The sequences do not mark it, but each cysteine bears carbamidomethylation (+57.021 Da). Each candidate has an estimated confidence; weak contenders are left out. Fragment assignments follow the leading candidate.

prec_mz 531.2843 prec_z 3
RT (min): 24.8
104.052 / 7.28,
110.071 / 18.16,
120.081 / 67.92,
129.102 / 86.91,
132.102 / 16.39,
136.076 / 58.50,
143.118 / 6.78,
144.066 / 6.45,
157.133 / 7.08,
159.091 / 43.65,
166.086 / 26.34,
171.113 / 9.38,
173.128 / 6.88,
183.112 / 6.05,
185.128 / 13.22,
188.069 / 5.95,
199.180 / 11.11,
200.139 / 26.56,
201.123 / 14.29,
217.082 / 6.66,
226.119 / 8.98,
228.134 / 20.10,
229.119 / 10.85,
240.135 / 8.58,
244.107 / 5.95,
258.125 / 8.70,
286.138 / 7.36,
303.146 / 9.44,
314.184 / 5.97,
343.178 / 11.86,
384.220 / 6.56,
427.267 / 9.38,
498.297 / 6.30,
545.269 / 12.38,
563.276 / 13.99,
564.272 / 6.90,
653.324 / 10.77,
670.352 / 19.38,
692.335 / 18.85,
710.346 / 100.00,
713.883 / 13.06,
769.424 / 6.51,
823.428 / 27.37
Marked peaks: 166.086 y1 +F, 653.324 y5, 710.346 y6 +G, 823.428 y7 +I, 200.139 b2 +AK, 314.184 b3 +N, 427.267 b4 +L, 498.297 b5 +A, 670.352 b7 +GD, 769.424 b8 +V, 713.883 b14(2+), 692.335 y6-H2O, 183.112 b2-NH3, 143.118 internal IG-CO, 157.133 internal LA-CO, 171.113 internal IG, 185.128 internal LA, 228.134 internal NL, 120.081 immonium F
Call: AKNLAGDVIGTRTEF
Reliability: 0.99
Modifications: none | Elemental formula: C69H114N20O23 | Calculated mass: 1590.8366 Da | Mass error: -3.5 ppm | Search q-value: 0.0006 | Stretches of unproven order: A1-K2, G6-D7, T11-E14

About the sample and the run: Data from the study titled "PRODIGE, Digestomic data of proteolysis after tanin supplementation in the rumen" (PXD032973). Material from Medicago x varia was analysed. Proteolytic digestion was not part of the sample preparation.